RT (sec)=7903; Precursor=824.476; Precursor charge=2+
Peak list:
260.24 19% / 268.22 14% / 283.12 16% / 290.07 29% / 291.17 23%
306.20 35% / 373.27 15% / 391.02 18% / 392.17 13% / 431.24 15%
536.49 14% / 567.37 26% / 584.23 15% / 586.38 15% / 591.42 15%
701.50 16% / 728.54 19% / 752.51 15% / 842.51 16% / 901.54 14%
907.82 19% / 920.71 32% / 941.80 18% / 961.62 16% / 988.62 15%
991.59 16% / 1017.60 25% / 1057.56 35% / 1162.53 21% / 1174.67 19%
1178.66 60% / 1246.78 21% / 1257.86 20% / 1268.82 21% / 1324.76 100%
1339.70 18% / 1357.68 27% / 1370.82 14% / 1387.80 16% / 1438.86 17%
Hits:
- LPIGPLHSTEETLLK (prob. 0.90)
Mods: none
Monoisotopic mass: 1646.9243 Da
Matched intensity: 37%
Backbone bonds with an ion: 6 of 14
Labelled peaks: y2+ = 260.24, b3-H2O+ = 306.20, y3+ = 373.27, b6+ = 591.42, b7+ = 728.54, y8+ = 920.71, a10+ = 1017.60, y9+ = 1057.56, b11+ = 1174.67, y12+ = 1324.76, b13-H2O+ = 1370.82

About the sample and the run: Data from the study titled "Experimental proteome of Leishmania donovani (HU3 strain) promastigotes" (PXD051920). Organism: Leishmania donovani. Deep proteome profiling of Leishmania donovani HU3 promastigotes used for proteogenomic re-annotation of the genome, including new protein-coding genes, N-terminal extensions and post-translational modifications. A single cultured sample was digested by different procedures (S-Trap or in-gel, trypsin or chymotrypsin) and analysed by LC-MS/MS; there are no experimental groups. Recorded for this sample: strain: HU3; material: promastigote cells; time: mid-logarithmic growth phase; medium: RPMI with 10% fetal bovine serum and hemin. Enzymatic digestion was performed using trypsin. For these measurements the instrument was LTQ Orbitrap Velos. Fragment tolerance: 0.5 m/z.